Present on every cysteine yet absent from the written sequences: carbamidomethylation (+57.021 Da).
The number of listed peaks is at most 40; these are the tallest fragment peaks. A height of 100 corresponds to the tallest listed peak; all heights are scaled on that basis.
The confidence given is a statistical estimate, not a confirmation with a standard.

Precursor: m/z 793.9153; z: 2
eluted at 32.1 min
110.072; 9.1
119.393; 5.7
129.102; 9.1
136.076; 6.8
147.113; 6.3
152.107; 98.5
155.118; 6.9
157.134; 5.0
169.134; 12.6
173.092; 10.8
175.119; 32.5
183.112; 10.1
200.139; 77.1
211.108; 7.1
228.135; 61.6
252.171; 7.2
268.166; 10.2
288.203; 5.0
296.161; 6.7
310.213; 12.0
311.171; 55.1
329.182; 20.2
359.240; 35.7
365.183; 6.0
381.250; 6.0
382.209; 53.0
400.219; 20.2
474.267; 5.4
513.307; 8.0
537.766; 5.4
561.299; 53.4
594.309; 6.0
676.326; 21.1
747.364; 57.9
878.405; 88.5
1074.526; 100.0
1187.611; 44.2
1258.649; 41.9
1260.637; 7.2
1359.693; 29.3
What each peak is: 175.119 y1 +R | 288.203 y2 +L | 359.240 y3 +A | 474.267 y4 +D | 561.299 y5 +S | 676.326 y6 +D | 747.364 y7 +A | 878.405 y8 +M | 1074.526 y9 +K(cr) | 537.766 y9^2+ | 1187.611 y10 +I | 594.309 y10^2+ | 1258.649 y11 +A | 1359.693 y12 +T | 228.135 b2 +NL | 329.182 b3 +T | 400.219 b4 +A | 513.307 b5 +I | 365.183 y7-H2O^2+ | 211.108 b2-NH3 | 311.171 b3-H2O | 382.209 b4-H2O | 200.139 a2 | 173.092 internal TA | 310.213 internal IK(cr) | 381.250 internal AIK(cr)
Hits:
* NLTAIK(cr)MADSDALR [99%]
Mods: crotonylation on K6; Elemental formula: C67H115N19O23S; Calculated monoisotopic mass: 1585.8134 Da; Bonds covered: 12 of 13; Observed mass: 1585.816 Da; Order not fixed by the main ion series: N1-L2

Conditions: Sample source (organism): Escherichia coli. The sample: material: whole-cell protein; genotype: wild type; extract: crotonyl-lysine peptide enrichment. Enzymatic digestion was performed using trypsin. Setup: Q Exactive, HCD.